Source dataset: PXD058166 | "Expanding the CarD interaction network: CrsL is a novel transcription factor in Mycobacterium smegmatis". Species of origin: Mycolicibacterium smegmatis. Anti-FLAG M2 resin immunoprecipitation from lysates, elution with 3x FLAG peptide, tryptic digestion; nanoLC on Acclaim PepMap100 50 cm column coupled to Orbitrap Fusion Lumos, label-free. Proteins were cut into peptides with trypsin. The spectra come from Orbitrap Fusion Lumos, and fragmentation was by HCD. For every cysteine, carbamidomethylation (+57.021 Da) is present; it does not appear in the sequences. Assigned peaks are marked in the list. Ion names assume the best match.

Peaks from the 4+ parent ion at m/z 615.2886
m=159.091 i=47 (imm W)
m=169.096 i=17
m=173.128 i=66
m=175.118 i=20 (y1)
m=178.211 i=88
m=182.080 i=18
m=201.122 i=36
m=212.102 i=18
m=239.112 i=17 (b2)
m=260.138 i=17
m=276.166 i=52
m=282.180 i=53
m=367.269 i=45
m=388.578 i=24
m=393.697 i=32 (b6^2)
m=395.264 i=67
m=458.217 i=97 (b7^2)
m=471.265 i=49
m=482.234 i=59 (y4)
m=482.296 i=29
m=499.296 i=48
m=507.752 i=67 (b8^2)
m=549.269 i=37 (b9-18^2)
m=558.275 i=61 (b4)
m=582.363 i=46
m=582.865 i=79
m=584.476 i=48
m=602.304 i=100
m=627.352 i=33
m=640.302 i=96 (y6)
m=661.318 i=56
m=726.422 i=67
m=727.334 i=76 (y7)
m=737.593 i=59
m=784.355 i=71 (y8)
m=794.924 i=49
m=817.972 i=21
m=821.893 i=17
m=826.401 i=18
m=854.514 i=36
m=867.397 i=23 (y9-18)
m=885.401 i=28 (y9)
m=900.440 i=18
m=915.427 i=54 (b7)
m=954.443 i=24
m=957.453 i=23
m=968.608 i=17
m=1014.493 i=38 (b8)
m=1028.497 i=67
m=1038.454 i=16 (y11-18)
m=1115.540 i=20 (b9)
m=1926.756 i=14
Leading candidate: THRYEVEVTWTGNTGSGTSGYR (99%)
Chemical formula: C105H156N32O37
Calculated mass: 2457.1309 Da
Precursor mass error: -2.3 ppm
Matched intensity: 38%
Backbone bonds with an ion: 12 of 21
Protein match: OsmC-like protein (MSMEG_0552, A0QPX5)
Observed mass: 2457.125 Da